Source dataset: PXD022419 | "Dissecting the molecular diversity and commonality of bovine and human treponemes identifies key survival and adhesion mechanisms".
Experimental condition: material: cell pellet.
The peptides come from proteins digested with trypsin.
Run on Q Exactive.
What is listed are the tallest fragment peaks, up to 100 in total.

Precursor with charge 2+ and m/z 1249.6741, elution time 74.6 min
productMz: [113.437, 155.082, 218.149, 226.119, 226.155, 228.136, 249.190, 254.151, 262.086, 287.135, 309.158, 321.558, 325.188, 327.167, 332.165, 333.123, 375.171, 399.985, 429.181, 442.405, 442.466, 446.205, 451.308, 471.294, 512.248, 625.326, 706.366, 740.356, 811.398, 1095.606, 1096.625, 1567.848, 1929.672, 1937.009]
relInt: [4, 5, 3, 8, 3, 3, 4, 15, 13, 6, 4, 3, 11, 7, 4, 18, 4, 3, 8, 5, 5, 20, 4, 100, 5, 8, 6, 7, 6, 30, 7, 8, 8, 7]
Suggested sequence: INM[Oxidation]ALFEGLVAIDPQTGGAIPGVAK
Probability correct: 90%
Modifications: oxidation on M3 | Calculated mass: 2497.3250 Da | Precursor error: +3.4 ppm | Share of listed intensity explained: 77% | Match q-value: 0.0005
Peak identities:
y2	218.15
y5	471.29
y12	1095.61
b2	228.14
b3	375.17
b4	446.21
b6	706.37
b4-NH3	429.18
int. PG	155.08
int. PQ	226.12
int. PGV	254.15
int. NM[Oxidation]	262.09
int. QTG	287.14
int. PQT-H2O	309.16
int. PGVA	325.19
int. PQT	327.17
int. M[Oxidation]AL	332.17
int. NM[Oxidation]A	333.12
int. PQTGGA	512.25